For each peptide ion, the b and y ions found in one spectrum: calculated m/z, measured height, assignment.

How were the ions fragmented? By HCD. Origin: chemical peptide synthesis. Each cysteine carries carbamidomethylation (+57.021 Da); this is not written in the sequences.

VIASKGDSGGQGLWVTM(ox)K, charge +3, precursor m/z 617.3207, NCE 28
147.113 5 y1
213.160 33 b2
284.197 4 b3
294.148 9 y2
340.675 6 y5^2+
395.196 32 y3
397.217 1 y6^2+
494.264 26 y4
500.757 4 b11^2+
529.267 13 b12^2+
585.809 1 b13^2+
678.849 5 b14^2+
680.344 52 y5
740.367 8 y14^2+
783.883 8 y15^2+
793.428 8 y6
819.401 100 y16^2+
850.449 33 y7
872.447 5 b10
875.943 15 y17^2+
978.508 1 y8
1000.506 3 b11
1035.529 2 y9
1057.527 14 b12
1092.551 2 y10
1170.611 6 b13
1179.583 2 y11
1351.631 3 y13

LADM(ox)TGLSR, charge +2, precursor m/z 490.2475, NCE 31
175.119 10 y1
185.128 44 b2
262.151 24 y2
300.155 20 b3
340.673 7 y6^2+
375.235 8 y3
398.187 14 y7^2+
432.257 48 y4
433.705 10 y8^2+
533.304 53 y5
680.340 30 y6
795.367 100 y7
866.404 53 y8

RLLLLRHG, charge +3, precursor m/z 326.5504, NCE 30
185.103 2 y3^2+
213.098 27 y2
241.645 7 y4^2+
270.192 77 b2
298.187 5 y5^2+
354.729 1 y6^2+
369.199 30 y3
383.277 100 b3
411.271 1 y7^2+
482.283 73 y4
496.361 20 b4
595.367 25 y5
609.445 5 b5
708.452 4 y6
821.536 2 y7

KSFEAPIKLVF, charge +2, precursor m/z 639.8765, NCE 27
166.086 10 y1
216.134 8 b2
265.155 25 y2
330.671 1 b6^2+
363.203 3 b3
378.239 3 y3
451.261 5 b8^2+
492.245 8 b4
506.334 9 y4
507.803 79 b9^2+
557.337 100 b10^2+
563.282 35 b5
660.335 3 b6
716.471 18 y6
773.419 54 b7
787.508 12 y7
901.514 37 b8
916.550 5 y8
1014.598 25 b9
1063.619 11 y9
1113.667 5 b10
1150.651 21 y10

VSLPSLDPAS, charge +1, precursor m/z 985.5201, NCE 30
187.108 7 b2
274.140 71 y3
300.192 6 b3
389.167 27 y4
397.245 9 b4
484.277 9 b5
502.251 3 y5
597.361 6 b6
686.336 100 y7
712.388 18 b7
799.420 18 y8
880.477 3 b9

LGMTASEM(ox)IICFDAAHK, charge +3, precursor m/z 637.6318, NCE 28
147.113 24 y1
171.113 26 b2
284.172 17 y2
302.153 5 b3
355.209 5 y3
403.201 5 b4
424.690 12 y7^2+
426.246 14 y4
481.232 6 y8^2+
541.273 21 y5
611.291 11 y10^2+
675.813 6 y11^2+
688.341 32 y6
719.329 33 y12^2+
754.847 42 y13^2+
805.371 53 y14^2+
837.348 23 b8
848.372 100 y7
870.891 17 y15^2+
899.402 44 y16^2+
950.432 15 b9
961.456 52 y8
1074.540 19 y9
1221.575 5 y10

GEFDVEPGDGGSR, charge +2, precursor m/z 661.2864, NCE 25
187.071 13 b2
323.151 2 y7^2+
334.140 6 b3
376.194 6 y4
449.167 14 b4
491.221 7 y5
548.242 20 y6
568.254 9 y11^2+
645.295 100 y7
677.278 14 b6
774.330 42 b7
873.406 11 y9
988.433 10 y10
1135.501 3 y11

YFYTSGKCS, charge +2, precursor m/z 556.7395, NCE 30
106.050 3 y1
266.081 14 y2
311.139 80 b2
394.175 10 y3
401.674 2 y7^2+
451.197 21 y4
474.202 5 b3
475.208 2 y8^2+
538.229 38 y5
575.250 2 b4
639.277 55 y6
802.340 100 y7
949.408 14 y8

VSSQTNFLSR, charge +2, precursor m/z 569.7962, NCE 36
175.119 21 y1
187.108 30 b2
262.151 33 y2
375.235 30 y3
522.303 29 y4
636.346 51 y5
737.394 100 y6
865.453 31 y7
952.485 83 y8
1039.517 66 y9

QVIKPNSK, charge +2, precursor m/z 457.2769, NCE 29
147.113 18 y1
228.134 16 b2
234.145 14 y2
287.171 2 y5^2+
341.218 2 b3
343.713 8 y6^2+
348.188 6 y3
384.224 9 b7^2+
393.248 4 y7^2+
445.241 100 y4
573.336 32 y5
686.420 53 y6
767.441 2 b7

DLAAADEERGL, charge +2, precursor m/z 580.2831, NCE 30
132.102 4 y1
189.123 2 y2
229.118 100 b2
300.155 76 b3
345.224 7 y3
371.193 23 b4
395.190 3 y7^2+
430.709 3 y8^2+
442.230 6 b5
466.228 4 y9^2+
474.267 13 y4
603.310 23 y5
718.337 54 y6
789.374 90 y7
860.411 79 y8
931.448 63 y9
971.443 2 b9

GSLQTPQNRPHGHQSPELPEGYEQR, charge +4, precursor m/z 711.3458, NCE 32
145.061 2 b2
175.119 6 y1
258.145 4 b3
303.178 14 y2
386.203 3 b4
432.220 5 y3
439.704 81 y7^2+
487.251 5 b5
496.246 6 y8^2+
595.283 7 y4
609.293 4 y10^2+
617.966 9 b17^3+
652.305 57 y5
655.661 1 b18^3+
705.853 5 b13^2+
769.882 11 b14^2+
781.348 37 y6
786.044 8 y20^3+
804.388 12 b22^3+
813.398 19 b15^2+
819.727 5 y21^3+
862.413 5 y22^3+
878.400 100 y7
926.446 49 b17^2+
982.506 3 b9
982.988 23 b18^2+
991.484 6 y8
1120.527 2 y9
1178.562 2 y20^2+
1216.618 3 b11
1217.580 7 y10
1304.612 2 y11
1410.698 1 b13

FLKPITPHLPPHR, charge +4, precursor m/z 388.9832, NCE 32
175.119 32 y1
205.119 2 y3^2+
207.127 6 y5^3+
252.814 2 y6^3+
253.645 22 y4^2+
261.160 6 b2
285.165 5 y7^3+
310.187 3 y5^2+
312.178 12 y2
350.723 1 b6^2+
378.717 10 y6^2+
389.255 20 b3
409.231 37 y3
427.243 10 y7^2+
467.779 4 b8^2+
469.286 1 y12^3+
477.767 2 y8^2+
486.307 1 b4
506.283 100 y4
582.835 5 y10^2+
599.392 4 b5
619.367 22 y5
700.439 4 b6
756.426 5 y6
797.492 1 b7
853.479 10 y7
954.527 2 y8

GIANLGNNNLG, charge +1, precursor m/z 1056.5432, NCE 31
171.113 48 b2
242.150 31 b3
303.166 27 y3
356.193 94 b4
469.277 100 b5
526.298 27 b6
588.274 27 y6
640.341 23 b7
701.358 46 y7
981.511 31 b10